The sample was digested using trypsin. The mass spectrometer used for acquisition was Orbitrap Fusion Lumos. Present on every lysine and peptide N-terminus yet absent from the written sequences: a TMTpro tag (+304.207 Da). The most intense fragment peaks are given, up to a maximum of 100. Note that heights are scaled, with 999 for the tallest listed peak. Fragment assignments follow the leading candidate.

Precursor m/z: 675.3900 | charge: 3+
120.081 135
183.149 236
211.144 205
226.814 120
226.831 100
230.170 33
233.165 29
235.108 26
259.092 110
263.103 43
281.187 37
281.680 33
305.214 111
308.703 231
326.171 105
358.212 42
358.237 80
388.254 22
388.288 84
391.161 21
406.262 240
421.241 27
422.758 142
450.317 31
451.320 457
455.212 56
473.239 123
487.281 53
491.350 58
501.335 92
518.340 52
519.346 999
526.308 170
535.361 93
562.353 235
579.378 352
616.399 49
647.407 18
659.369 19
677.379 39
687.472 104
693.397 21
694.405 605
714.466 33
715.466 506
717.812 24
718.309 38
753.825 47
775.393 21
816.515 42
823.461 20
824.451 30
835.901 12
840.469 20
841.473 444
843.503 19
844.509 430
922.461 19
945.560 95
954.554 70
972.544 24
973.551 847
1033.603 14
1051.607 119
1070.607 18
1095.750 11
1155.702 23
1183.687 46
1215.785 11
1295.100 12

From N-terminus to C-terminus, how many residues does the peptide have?
Length: 12 residues.

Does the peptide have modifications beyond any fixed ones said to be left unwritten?
Negative.

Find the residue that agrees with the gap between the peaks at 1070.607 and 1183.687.
Measured gap 113.080 versus residue mass 113.084: a match to leucine or isoleucine (L/I).

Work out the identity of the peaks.
Imm-F at 120.08, int(LP-CO) at 183.15, int(LP) at 211.14, int(FD-CO) at 235.11, int(EE) at 259.09, int(FD) at 263.10, y2-NH3 2+ at 281.68, tag ion at 305.21, int(PVE) at 326.17, int(PLF) at 358.21, int(FDQ) at 391.16, b1 at 406.26, y4 2+ at 421.24, y1 at 451.32, int(PVEE) at 455.21, int(PLFD) at 473.24, a2 at 491.35, b2-H2O at 501.34, b2 at 519.35, y6 2+ at 526.31, y2-NH3 at 562.35, y2 at 579.38, b3 at 616.40, y3-NH3 at 677.38, a4 at 687.47, y3 at 694.41, b4 at 715.47, a5 at 816.52, y4-H2O at 823.46, y4-NH3 at 824.45, y4 at 841.47, b5 at 844.51, a6 at 945.56, y5 at 954.55, b6 at 973.55, y6-H2O at 1033.60, y6 at 1051.61, b7 at 1070.61, b8 at 1183.69

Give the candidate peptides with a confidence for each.
1) TLPVEEPLFDQK (99%)

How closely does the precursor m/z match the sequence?
The theoretical m/z is 675.3902, which gives an error of -0.3 ppm.

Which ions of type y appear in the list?
y1, y2, y3, y4, y5 and y6.

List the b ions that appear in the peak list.
b1, b2, b3, b4, b5, b6, b7 and b8.

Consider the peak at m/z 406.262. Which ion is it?
That's b1 at m/z 406.262, in other words the first residue (T), charge 1+.